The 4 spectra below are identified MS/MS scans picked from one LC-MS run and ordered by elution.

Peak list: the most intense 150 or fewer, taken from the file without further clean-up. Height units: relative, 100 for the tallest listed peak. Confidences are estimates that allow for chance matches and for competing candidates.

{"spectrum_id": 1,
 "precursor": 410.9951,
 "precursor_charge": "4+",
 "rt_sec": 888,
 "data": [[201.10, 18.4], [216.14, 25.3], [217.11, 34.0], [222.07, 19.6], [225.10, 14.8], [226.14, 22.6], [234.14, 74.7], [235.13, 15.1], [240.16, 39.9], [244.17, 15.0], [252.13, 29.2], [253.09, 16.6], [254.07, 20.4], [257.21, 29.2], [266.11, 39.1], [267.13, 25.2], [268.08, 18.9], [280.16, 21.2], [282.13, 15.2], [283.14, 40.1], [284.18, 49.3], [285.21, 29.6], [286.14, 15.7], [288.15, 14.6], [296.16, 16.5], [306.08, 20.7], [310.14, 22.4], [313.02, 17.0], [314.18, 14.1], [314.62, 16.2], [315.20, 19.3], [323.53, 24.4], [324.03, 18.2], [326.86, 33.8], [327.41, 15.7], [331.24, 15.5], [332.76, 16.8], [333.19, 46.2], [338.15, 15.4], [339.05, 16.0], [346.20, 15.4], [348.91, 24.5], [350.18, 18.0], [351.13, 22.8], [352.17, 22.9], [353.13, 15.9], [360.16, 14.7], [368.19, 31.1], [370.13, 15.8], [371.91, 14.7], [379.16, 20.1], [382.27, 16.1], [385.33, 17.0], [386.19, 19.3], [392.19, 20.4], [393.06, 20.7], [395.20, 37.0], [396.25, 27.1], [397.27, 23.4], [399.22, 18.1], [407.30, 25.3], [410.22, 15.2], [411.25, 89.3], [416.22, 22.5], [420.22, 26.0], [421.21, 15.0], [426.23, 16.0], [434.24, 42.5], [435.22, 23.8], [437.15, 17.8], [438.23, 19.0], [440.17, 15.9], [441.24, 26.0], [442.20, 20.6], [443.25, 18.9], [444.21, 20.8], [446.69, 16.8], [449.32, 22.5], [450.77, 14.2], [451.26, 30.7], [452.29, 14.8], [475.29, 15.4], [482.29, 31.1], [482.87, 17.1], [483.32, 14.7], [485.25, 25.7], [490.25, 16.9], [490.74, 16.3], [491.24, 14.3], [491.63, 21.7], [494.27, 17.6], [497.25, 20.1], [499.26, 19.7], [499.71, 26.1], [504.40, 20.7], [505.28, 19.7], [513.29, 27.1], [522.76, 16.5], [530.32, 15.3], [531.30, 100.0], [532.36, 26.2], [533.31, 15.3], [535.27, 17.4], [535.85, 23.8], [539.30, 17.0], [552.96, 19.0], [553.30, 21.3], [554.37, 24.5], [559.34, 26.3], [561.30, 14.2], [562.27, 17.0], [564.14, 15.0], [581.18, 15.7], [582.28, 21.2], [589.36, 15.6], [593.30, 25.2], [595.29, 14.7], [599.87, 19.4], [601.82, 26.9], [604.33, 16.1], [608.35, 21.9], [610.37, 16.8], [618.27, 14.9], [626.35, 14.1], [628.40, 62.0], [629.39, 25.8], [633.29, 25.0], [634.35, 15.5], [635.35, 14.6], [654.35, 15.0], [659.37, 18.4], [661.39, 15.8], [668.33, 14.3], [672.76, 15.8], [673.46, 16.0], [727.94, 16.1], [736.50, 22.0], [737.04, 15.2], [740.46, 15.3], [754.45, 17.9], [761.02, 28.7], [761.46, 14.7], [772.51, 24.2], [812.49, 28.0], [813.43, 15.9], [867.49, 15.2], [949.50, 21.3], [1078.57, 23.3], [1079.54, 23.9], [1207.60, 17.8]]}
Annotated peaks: 234.14 is y2 +SK | 333.19 is y3 +V | 434.24 is y4 +T | 531.30 is y5 +P | 266.11 is y5 2+ | 628.40 is y6 +P | 257.21 is b2 +KK | 772.51 is b7 | 450.77 is b8 2+ +K | 604.33 is b11 2+ +LPP | 216.14 is y2-H2O | 217.11 is y2-NH3 | 416.22 is y4-H2O | 610.37 is y6-H2O | 240.16 is b2-NH3 | 482.29 is b4-NH3 | 532.36 is y5 iso1 | 629.39 is y6 iso1
Match: KKLETDGKLPPTVSK
Match confidence: near certain
Alternatives: none in contention

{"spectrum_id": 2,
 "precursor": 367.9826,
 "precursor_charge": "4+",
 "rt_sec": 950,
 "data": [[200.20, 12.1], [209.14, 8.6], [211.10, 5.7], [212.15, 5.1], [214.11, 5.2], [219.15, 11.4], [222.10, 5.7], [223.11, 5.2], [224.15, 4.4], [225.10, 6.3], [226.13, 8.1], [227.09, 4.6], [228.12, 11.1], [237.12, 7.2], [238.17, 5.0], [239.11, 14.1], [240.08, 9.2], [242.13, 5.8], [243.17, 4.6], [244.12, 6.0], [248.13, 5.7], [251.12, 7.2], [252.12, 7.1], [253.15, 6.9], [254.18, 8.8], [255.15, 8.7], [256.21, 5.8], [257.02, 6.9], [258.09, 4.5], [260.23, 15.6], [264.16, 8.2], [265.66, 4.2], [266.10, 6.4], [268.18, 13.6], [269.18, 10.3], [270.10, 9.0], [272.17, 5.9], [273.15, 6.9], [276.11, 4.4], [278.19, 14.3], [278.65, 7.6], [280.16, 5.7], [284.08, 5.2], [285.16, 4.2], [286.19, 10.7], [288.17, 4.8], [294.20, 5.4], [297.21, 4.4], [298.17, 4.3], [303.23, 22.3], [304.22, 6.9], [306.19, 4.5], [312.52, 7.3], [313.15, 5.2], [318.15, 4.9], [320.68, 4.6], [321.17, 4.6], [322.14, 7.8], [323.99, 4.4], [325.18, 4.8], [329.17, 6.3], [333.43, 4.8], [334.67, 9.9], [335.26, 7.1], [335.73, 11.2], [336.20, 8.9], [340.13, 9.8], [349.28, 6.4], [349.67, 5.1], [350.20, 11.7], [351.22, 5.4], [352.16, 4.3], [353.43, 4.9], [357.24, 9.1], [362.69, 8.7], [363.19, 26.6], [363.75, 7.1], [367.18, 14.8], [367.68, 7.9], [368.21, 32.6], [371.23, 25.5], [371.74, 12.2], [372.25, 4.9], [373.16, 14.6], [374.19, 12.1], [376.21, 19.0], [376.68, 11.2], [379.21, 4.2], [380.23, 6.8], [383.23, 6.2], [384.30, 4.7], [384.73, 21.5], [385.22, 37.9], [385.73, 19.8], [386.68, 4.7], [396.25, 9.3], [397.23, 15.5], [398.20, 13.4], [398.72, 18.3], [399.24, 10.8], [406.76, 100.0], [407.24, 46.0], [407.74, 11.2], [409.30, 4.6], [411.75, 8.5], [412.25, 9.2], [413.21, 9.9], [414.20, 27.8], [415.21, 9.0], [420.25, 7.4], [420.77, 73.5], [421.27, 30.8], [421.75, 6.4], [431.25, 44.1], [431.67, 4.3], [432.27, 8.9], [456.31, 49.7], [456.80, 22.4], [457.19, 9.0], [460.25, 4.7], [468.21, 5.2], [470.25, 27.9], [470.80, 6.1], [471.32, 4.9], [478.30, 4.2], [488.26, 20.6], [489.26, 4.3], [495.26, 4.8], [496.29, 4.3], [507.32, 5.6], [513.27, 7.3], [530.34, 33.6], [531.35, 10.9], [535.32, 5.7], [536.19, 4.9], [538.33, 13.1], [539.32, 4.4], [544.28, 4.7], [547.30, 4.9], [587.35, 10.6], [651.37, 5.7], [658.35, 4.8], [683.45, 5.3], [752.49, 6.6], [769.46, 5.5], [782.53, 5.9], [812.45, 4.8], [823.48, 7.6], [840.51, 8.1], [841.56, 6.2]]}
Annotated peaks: 303.23 is y2 +KR | 431.25 is y3 +Q | 530.34 is y4 +V | 278.19 is b4 2+ | 769.46 is b6 +LT | 385.22 is b6 2+ | 840.51 is b7 +A | 420.77 is b7 2+ | 470.25 is b8 2+ +V | 413.21 is y3-H2O | 538.33 is b4-NH3 | 531.35 is y4 iso1 | 539.32 is b4-NH3 iso1
Match: RIRELTAVVQKR
Match confidence: near certain
Alternatives: none in contention

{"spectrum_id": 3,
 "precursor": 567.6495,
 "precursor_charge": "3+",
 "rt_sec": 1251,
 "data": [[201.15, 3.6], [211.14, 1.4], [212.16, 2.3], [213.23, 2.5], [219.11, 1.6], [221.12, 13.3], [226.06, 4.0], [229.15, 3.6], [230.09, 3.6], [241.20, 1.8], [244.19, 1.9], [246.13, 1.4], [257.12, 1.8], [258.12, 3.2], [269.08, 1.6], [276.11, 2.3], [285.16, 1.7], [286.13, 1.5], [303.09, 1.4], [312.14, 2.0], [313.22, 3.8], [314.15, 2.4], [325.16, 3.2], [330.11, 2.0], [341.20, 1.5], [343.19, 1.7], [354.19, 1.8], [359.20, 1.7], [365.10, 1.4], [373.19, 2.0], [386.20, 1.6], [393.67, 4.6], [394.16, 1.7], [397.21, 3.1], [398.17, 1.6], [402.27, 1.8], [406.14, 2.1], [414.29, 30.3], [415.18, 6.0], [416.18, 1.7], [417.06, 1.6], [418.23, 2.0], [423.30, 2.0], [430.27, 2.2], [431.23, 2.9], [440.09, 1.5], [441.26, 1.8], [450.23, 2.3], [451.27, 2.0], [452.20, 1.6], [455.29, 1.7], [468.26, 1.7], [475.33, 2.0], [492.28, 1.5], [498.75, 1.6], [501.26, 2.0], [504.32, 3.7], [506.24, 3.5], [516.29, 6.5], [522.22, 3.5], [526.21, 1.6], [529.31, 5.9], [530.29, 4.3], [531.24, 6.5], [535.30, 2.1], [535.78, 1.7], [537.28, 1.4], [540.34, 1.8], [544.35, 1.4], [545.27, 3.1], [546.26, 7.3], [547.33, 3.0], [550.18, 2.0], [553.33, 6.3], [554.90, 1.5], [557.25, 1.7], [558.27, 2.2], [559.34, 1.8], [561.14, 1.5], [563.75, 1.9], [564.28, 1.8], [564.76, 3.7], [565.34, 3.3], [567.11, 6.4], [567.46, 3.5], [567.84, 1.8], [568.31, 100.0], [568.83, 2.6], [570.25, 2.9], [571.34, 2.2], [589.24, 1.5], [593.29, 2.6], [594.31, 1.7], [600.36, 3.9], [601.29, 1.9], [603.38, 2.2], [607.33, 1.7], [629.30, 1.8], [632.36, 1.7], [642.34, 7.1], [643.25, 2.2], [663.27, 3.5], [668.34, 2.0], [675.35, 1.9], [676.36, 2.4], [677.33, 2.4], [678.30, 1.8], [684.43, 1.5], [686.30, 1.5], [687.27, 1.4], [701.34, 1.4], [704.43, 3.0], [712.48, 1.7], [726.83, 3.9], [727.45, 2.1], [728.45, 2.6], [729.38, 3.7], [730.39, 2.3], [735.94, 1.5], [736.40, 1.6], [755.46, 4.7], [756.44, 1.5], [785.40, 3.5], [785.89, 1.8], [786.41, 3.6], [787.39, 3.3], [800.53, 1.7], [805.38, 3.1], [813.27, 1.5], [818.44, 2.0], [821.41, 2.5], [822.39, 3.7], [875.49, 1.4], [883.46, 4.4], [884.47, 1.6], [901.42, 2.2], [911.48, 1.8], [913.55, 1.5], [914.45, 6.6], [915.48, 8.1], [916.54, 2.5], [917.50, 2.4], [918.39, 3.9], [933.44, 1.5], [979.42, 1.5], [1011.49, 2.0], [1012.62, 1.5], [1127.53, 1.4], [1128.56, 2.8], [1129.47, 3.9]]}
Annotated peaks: 246.13 is y2 +AR | 414.29 is y4 +PA | 529.31 is y5 +D | 642.34 is y6 +L | 755.46 is y7 +I | 883.46 is y8 +Q | 726.83 is y13 2+ | 506.24 is b4 | 593.29 is b5 +S | 818.44 is b7 +PK | 728.45 is b13 2+ | 229.15 is y2-NH3 | 397.21 is y4-NH3 | 221.12 is a2 | 565.34 is a5 | 415.18 is y4 iso1 | 643.25 is y6 iso1 | 756.44 is y7 iso1 | 884.47 is y8 iso1
Match: TFKESPKQILDPAAR
Match confidence: near certain
Alternatives: none in contention

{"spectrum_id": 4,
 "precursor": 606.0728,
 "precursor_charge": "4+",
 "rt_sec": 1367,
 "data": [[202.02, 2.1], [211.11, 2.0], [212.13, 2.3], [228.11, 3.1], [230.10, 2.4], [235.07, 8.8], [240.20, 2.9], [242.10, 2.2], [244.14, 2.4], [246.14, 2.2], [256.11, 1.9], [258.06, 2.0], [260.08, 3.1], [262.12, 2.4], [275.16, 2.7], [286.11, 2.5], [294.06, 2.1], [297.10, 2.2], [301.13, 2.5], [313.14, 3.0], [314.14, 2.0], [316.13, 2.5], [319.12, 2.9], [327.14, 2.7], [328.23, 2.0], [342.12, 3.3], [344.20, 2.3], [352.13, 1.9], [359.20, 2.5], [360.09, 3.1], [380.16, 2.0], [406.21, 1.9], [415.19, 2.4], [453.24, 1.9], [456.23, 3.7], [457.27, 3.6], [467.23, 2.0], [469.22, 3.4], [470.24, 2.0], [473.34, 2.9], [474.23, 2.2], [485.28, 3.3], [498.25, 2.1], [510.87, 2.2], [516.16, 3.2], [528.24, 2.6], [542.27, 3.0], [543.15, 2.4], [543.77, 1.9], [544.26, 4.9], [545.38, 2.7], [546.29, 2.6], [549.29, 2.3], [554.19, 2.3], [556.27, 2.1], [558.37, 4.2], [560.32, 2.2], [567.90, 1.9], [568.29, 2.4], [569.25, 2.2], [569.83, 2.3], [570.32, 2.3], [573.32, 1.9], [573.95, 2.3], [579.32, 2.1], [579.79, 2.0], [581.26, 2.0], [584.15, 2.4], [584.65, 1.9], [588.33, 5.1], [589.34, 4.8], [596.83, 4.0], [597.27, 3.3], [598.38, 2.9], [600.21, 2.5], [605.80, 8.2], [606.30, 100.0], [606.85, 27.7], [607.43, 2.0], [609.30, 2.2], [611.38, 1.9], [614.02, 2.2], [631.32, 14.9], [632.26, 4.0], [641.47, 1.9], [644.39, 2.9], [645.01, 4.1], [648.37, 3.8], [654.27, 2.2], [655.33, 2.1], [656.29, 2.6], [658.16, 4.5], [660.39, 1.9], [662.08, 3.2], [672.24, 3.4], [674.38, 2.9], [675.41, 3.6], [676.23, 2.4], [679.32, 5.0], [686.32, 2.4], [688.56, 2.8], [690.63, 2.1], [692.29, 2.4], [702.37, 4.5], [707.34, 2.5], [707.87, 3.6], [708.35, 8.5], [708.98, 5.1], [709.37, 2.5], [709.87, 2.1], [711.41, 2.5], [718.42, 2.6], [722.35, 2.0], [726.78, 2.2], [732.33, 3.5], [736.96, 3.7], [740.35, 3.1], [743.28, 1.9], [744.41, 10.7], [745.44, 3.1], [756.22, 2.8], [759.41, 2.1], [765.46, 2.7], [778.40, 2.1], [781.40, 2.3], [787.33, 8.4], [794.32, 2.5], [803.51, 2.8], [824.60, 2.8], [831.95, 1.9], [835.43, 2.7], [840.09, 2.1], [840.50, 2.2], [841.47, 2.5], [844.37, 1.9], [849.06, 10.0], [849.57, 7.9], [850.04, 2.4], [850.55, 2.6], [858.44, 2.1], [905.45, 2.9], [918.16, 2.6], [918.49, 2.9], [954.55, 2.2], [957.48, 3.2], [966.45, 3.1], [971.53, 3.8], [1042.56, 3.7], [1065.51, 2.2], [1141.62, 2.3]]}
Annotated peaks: 359.20 is y3 +SPR | 544.26 is y5 +GK | 631.32 is y6 +S | 744.41 is y7 +L | 971.53 is y9 +NL | 1042.56 is y10 +A | 1141.62 is y11 +V | 849.06 is y17 2+ | 360.09 is b4 | 588.33 is b6 +MP | 256.11 is b3-NH3 | 632.26 is y6 iso1 | 745.44 is y7 iso1
Match: TGNSMPHPATGKTVANLLSGKSPR
Match confidence: near certain
Alternatives: none in contention

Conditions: Organism: Homo sapiens. Sample details: strain: HEK293A; material: cells; genotype: co-transfected NTD-RRP1B and CTD-PP1g split TurboID; treatment: biotin labeling; time: 4 h biotin labeling; extract: streptavidin affinity purification, on-bead digestion. Proteins were digested with trypsin. Instrument: LTQ Orbitrap (fragmentation by HCD). MS2 resolution: low (0.5 m/z tolerance).